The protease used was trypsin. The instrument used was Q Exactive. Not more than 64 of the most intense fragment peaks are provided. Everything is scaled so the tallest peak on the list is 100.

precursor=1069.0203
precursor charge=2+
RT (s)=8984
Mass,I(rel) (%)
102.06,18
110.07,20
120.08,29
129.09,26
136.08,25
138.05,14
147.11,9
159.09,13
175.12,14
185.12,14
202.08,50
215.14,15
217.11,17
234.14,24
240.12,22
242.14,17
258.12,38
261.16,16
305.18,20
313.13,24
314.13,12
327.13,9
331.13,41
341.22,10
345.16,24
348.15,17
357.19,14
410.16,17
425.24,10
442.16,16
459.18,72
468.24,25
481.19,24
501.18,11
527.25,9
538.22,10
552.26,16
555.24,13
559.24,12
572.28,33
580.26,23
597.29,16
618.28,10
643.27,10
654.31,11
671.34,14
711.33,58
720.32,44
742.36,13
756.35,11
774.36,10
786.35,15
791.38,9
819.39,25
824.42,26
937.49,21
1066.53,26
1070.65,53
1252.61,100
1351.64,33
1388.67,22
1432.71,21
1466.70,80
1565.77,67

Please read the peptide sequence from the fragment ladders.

The neutral mass calculated from the precursor m/z 1069.0203 and charge 2+ is 2136.026 Da.

In the y series, reading runs from the C-terminus and begins at water plus a proton (19.018):
y1 147.11: +128.09 = K
y2 234.14: +87.03 = S
y3 305.18: +71.04 = A
y4 468.24: +163.06 = Y
y5 597.29: +129.05 = E
y6 711.33: +114.04 = N
y7 824.42: +113.09 = L/I
y8 937.49: +113.07 = L/I
y9 1066.53: +129.04 = E
y? 1252.61: +186.08 = a gap that could be W, or A + D, or E + G
y? 1466.70: +214.09 = a gap that could be D + V
y? 1565.77: +99.07 = V
From the final y ion to the whole peptide (MH+): 571.26 = an unresolved gap

With a proton (1.007) as the starting point, the b ladder from the N-terminus reads:
b2 202.08: +201.07 = a gap that could be N + S
b4 459.18: +257.10 = a gap that could be A + W, or E + Q
b6 671.34: +212.16 = a gap that could be L/I + V
b7 786.35: +115.01 = D

Given the precursor mass, the b ion at 459.18 and the y ion at 1565.77 break bonds that are 113.09 apart: L/I
Given the precursor mass, the b ion at 786.35 and the y ion at 1252.61 break bonds that are 99.08 apart: V

That gives [201.07][257.10]LVDV[186.08]ELLNEYASK; these steps do not settle the rest. Leu and Ile weigh the same, so both are written L.

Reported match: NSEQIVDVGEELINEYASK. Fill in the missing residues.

Gap 201.07 -> NS (201.075)
Gap 257.10 -> EQ (257.101)
Gap 186.08 -> GE (186.064)
Peptide mass: 2136.022 Da (calculated).

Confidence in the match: very strong, 99%
Explained peaks:
102.06,imm(E)
136.08,imm(Y)
147.11,y1
202.08,b2
234.14,y2
305.18,y3
341.22,internal QIV
442.16,b4-NH3
459.18,b4
468.24,y4
555.24,b5-NH3
580.26,y5-NH3
597.29,y5
654.31,b6-NH3
671.34,b6
711.33,y6
786.35,b7
824.42,y7
937.49,y8
1066.53,y9
1252.61,y11
1466.70,y13
1565.77,y14